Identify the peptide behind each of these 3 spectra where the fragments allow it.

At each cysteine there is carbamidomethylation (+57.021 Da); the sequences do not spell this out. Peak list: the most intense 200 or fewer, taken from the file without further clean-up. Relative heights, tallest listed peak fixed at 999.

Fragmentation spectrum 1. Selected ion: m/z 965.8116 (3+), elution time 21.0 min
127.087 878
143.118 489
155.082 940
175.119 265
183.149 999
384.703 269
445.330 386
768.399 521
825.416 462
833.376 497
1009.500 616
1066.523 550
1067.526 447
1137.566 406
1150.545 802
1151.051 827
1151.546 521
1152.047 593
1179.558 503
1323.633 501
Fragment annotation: y(1) +R at 175.119 | y(8) at 768.399 | y(8)(2+) at 384.703 | y(9) +G at 825.416 | y(11) +PS at 1009.500 | y(12) +G at 1066.523 | y(13) +A at 1137.566 | y(15) +GE at 1323.633 | y(26)(2+) at 1150.545 | a(2) at 143.118 | int(GP-CO) at 127.087 | int(GP) at 155.082 | y(12) iso1 at 1067.526 | y(26)(2+) iso1 at 1151.051 | y(26)(2+) iso2 at 1151.546 | y(26)(2+) iso3 at 1152.047
Match: GLTGPIGPP(ox)GPAGAP(ox)GDKGEAGPSGPP(ox)GPTGAR
Match probability: 25%

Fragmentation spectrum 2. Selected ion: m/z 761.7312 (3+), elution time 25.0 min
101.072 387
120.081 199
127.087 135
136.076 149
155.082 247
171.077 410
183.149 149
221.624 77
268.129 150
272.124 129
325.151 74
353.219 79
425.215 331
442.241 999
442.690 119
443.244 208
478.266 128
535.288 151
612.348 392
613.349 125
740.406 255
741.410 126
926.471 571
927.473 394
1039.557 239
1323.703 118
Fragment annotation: y(4) at 442.241 | y(4)(2+) at 221.624 | y(6) +GI at 612.348 | y(7) +Q at 740.406 | y(9) +GE at 926.471 | y(10) +I at 1039.557 | y(4)-NH3 at 425.215 | int(GP-CO) at 127.087 | int(GP) at 155.082 | int(P(ox)G) at 171.077 | int(GPP(ox)) at 268.129 | int(GPP(ox)G) at 325.151 | int(PP(ox)GPI) at 478.266 | int(PP(ox)GPIG) at 535.288 | imm. Q at 101.072 | y(4) iso1 at 443.244 | y(6) iso1 at 613.349 | y(7) iso1 at 741.410 | y(9) iso1 at 927.473
Match: GSQGPP(ox)GPIGPP(ox)GLIGEQGIP(ox)GPR
Match probability: 25%

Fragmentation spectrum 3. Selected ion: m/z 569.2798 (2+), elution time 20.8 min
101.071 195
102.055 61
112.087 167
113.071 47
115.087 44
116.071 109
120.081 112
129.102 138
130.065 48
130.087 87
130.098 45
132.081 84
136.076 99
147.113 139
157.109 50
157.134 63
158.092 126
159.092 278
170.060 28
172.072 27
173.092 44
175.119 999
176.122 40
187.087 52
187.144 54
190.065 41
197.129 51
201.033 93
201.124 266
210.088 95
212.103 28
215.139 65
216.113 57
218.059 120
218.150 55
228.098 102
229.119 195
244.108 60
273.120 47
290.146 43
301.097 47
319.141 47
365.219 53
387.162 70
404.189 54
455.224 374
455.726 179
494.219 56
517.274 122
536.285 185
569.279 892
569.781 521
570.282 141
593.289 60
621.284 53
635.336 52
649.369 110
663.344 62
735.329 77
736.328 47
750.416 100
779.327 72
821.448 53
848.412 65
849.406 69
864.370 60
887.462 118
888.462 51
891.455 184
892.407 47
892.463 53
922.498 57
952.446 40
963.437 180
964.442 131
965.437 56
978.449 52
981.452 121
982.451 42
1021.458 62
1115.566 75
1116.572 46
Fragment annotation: y(1) +R at 175.119 | y(2) +D at 290.146 | y(3) +N at 404.189 | y(4) +L at 517.274 | y(7)(2+) +LQE(na) at 455.224 | b(2) +VE at 229.119 | b(5) +LQE(na) at 621.284 | b(7) +LN at 848.412 | b(8) +D at 963.437 | y(1)-H2O at 157.109 | y(1)-NH3 at 158.092 | y(2)-NH3 at 273.120 | y(3)-NH3 at 387.162 | y(6)-NH3 at 779.327 | y(7)-NH3 at 892.407 | y(8)-NH3 at 1021.458 | a(2) at 201.124 | a(5) at 593.289 | parent(2+) at 569.279 | imm. Q at 101.071 | imm. E at 102.055 | imm. R-NH3 at 112.087 | y(1) iso1 at 176.122 | y(7)(2+) iso1 at 455.726 | parent(2+) iso1 at 569.781 | parent(2+) iso2 at 570.282 | b(8) iso1 at 964.442 | b(8) iso2 at 965.437
Match: VELQELNDR + a sodium ion in place of a proton (+21.982 Da) (site open)
Match probability: 90%

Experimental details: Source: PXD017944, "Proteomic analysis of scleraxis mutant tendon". Sample organism: Mus musculus. The peptides come from proteins digested with trypsin. Instrument: Q Exactive.